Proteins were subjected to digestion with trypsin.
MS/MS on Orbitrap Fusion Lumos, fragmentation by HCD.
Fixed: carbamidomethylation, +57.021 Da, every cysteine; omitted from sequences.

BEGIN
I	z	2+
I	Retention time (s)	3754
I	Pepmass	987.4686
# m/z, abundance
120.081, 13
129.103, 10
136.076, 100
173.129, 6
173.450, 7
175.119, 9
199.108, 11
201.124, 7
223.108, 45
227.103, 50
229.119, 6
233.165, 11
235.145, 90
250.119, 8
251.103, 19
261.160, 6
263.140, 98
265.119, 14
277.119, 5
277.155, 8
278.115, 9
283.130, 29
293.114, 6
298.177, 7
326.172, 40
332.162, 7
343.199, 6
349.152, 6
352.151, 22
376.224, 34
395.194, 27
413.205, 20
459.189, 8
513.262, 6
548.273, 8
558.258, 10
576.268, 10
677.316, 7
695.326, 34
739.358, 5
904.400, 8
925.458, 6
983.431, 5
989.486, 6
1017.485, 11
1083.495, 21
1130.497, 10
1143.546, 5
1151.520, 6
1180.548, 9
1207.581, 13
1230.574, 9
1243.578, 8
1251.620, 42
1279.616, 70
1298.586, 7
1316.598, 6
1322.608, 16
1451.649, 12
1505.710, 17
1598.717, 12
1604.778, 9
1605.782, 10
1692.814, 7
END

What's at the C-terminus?
Threonine, symbol T.

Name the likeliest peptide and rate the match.
VYLFEDCRPVPEVSYT, probability 99%

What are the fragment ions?
120.081 immonium F
136.076 immonium Y
199.108 int(PE-CO)
201.124 int(EV-CO)
223.108 int(SY-CO)
227.103 int(PE)
229.119 int(EV)
233.165 int(LF-CO)
235.145 a2
251.103 int(SY)
261.160 int(LF)
263.140 b2
265.119 y2-H2O
277.119 int(FE)
277.155 int(YL)
283.130 y2
326.172 int(VPE)
352.151 y3-H2O
376.224 b3
413.205 int(PEVS)
513.262 int(CRPV)
576.268 int(PEVSY)
677.316 y6-H2O
695.326 y6
1083.495 b8
1180.548 b9
1207.581 y10
1251.620 a10
1279.616 b10
1322.608 y11
1451.649 y12
1505.710 b12
1598.717 y13
1604.778 b13
1605.782 b13 iso1

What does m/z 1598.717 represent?
m/z 1598.717: y13, the last 13 residues (FEDCRPVPEVSYT), charge 1+.